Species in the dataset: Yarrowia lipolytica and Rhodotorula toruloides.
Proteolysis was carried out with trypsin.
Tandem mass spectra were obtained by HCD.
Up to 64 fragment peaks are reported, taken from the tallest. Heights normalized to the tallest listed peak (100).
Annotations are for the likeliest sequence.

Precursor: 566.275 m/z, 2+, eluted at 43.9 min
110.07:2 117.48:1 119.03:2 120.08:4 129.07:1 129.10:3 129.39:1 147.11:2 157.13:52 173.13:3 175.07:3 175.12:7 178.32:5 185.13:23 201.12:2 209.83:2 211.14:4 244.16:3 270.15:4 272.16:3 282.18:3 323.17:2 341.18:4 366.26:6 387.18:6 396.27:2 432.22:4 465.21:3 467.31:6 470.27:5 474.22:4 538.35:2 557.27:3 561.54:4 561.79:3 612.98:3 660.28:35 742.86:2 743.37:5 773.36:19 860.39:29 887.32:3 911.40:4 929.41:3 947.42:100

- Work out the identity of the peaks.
  157.13 -> a2+, 173.13 -> int LS-CO, 175.07 -> int SS, 175.12 -> y1+, 185.13 -> b2+, 201.12 -> int LS, 244.16 -> a3+, 272.16 -> b3+, 341.18 -> b4-H2O+, 387.18 -> y5++, 432.22 -> y3+, 465.21 -> y7-H2O++, 474.22 -> y7++, 557.27 -> p-H2O++, 660.28 -> y4+, 773.36 -> y5+, 860.39 -> y6+, 929.41 -> y7-H2O+, 947.42 -> y7+

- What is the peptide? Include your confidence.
  - ALSSIC(nem)QER, probability 99%

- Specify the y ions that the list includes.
  y1, y3, y4, y5, y6 and y7.

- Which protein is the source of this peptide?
  Tubulin gamma chain (RHTO0S_18e00430g, A0A061BKI7, Rhodotorula toruloides), residues 236 to 244 (not unique: other genes encoding it, 2).

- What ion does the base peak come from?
  m/z 947.42 is assigned as y7+, that is, the last 7 residues (SSICQER), charge 1+.

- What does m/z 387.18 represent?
  The identity of the m/z 387.18 peak is y5++: the last 5 residues (ICQER), charge 2+.